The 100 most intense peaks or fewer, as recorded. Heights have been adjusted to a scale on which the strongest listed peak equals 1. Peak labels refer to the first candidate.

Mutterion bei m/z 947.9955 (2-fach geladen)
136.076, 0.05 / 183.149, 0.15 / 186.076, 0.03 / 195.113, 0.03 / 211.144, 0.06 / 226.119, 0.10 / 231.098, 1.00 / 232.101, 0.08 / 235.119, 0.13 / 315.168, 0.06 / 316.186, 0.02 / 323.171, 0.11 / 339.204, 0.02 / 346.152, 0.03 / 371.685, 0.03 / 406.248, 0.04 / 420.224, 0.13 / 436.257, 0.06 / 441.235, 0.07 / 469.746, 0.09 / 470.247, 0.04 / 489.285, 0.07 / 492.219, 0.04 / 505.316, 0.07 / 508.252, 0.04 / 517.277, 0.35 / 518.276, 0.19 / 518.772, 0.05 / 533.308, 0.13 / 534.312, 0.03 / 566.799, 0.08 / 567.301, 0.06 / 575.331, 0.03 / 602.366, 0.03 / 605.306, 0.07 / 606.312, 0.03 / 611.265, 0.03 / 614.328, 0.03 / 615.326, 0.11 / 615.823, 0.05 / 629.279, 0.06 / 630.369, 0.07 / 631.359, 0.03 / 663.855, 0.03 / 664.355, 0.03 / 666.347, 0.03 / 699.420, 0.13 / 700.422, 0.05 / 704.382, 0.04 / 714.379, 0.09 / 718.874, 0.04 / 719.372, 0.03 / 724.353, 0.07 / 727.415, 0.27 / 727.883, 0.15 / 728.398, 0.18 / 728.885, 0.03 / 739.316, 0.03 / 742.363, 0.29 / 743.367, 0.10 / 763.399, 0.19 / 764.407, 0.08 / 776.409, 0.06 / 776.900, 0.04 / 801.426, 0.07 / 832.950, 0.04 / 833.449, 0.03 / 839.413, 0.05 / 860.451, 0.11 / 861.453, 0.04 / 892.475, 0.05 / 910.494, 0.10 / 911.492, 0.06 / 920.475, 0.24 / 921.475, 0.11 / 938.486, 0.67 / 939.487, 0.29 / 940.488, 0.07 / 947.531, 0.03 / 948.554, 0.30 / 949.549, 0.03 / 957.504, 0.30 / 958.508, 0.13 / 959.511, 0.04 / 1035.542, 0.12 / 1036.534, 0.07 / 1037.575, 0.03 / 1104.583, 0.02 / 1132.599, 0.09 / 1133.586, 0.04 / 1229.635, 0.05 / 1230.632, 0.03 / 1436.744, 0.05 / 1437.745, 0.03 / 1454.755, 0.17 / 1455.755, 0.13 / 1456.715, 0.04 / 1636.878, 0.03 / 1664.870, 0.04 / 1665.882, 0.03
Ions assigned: 231.098: y2 +PD; 441.235: y4 +PI; 666.347: y6 +PQ; 763.399: y7 +P; 860.451: y8 +P; 957.504: y9 +P; 235.119: b2 +HP; 492.219: b5 +EGA; 629.279: b6 +H; 742.363: b7 +L; 839.413: b8 +P; 938.486: b9 +V; 469.746: b9 2+; 1035.542: b10 +P; 1132.599: b11 +P; 566.799: b11 2+; 1229.635: b12 +P; 615.326: b12 2+; 663.855: b13 2+ +P; 1454.755: b14 +Q; 727.883: b14 2+; 776.409: b15 2+ +P; 832.950: b16 2+ +I; 346.152: b3-H2O; 611.265: b6-H2O; 724.353: b7-H2O; 920.475: b9-H2O; 1436.744: b14-H2O; 718.874: b14-H2O 2+; 910.494: a9; 183.149: int LP-CO; 195.113: int PP; 211.144: int LP; 226.119: int PQ; 323.171: int PPQ; 339.204: int QPI; 420.224: int PPPQ; 436.257: int PQPI; 517.277: int PPPPQ; 533.308: int PPQPI; 605.306: int PEGAHL; 614.328: int PPPPQP; 232.101: y2 M+1; 470.247: b9 2+ M+1; 518.276: int PPPPQ M+1; 534.312: int PPQPI M+1; 567.301: b11 2+ M+1; 606.312: int PEGAHL M+1; 615.823: b12 2+ M+1; 664.355: b13 2+ M+1; 719.372: b14-H2O 2+ M+1; 743.367: b7 M+1; 764.407: y7 M+1; 833.449: b16 2+ M+1; 861.453: y8 M+1; 911.492: a9 M+1; 921.475: b9-H2O M+1; 939.487: b9 M+1; 940.488: b9 M+2; 958.508: y9 M+1; 959.511: y9 M+2; 1230.632: b12 M+1; 1437.745: b14-H2O M+1; 1455.755: b14 M+1
Possible sequences:
1. HPEGAHLPVPPPPQPIPD | almost certain, 99%
PTMs: none
Elemental formula: C88H131N23O24
Mass error: +1.4 ppm
Order taken from the database: H1-P2, E3-A5, P17-D18

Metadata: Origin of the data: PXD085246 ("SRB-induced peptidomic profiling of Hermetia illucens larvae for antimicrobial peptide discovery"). The sample under study is from Hermetia illucens. Recorded for this sample: material: whole larvae; time: fifth-instar larvae, 24 h after challenge; treatment: untreated control; extract: 8 M urea lysate, ultrafiltration filtrate (peptides). The spectra come from peptides that were not subjected to protease digestion. Spectra were recorded on Q Exactive HF-X using HCD fragmentation.